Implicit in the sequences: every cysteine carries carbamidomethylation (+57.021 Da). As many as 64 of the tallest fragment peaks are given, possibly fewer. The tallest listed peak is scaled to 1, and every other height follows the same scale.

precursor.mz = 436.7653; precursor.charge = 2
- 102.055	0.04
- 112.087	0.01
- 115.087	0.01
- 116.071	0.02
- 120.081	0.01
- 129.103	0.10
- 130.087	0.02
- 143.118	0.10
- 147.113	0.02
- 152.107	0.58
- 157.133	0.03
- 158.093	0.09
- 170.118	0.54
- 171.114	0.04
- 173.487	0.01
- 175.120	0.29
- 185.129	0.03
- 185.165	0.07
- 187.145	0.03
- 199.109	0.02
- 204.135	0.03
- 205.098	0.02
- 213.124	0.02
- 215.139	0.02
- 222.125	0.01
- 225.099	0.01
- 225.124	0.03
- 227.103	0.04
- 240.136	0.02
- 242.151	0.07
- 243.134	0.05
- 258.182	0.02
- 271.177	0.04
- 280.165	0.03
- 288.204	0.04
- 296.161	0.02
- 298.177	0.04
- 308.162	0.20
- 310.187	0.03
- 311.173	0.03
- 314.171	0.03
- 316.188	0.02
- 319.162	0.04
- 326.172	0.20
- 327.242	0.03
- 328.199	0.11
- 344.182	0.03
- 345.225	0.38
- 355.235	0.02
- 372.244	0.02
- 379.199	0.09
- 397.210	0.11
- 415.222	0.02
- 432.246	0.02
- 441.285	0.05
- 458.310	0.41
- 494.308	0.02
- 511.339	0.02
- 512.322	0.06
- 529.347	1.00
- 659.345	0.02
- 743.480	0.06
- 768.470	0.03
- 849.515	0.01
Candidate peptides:
1. EK(hib)ALGIR (confidence 90%)
Error: +3.8 ppm
Matched intensity: 58%
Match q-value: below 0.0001
Protein match: Protein S100-A13 (S100a13, P97352)
Residues: 90-96
Taxon: Mus musculus
Residues the ladder does not order: none
Peak assignments:
102.06 → a(1)+
112.09 → R-NH3 immonium
143.12 → int LG-CO
157.13 → int AL-CO
158.09 → y(1)-NH3+
171.11 → int LG
175.12 → y(1)+
185.13 → int AL
242.15 → int ALG
271.18 → y(2)-NH3+
288.20 → y(2)+
316.19 → a(2)+
326.17 → b(2)-H2O+
328.20 → y(3)-NH3+
344.18 → b(2)+
345.23 → y(3)+
355.24 → int ALGI
372.24 → y(6)++
397.21 → b(3)-H2O+
415.22 → b(3)+
441.29 → y(4)-NH3+
458.31 → y(4)+
512.32 → y(5)-NH3+
529.35 → y(5)+
743.48 → y(6)+

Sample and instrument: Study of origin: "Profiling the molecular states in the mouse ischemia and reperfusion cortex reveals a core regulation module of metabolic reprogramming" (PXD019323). In terms of species, the sample is from Mus musculus. The proteins were cleaved with trypsin. How were the spectra acquired? On Q Exactive Plus, using HCD.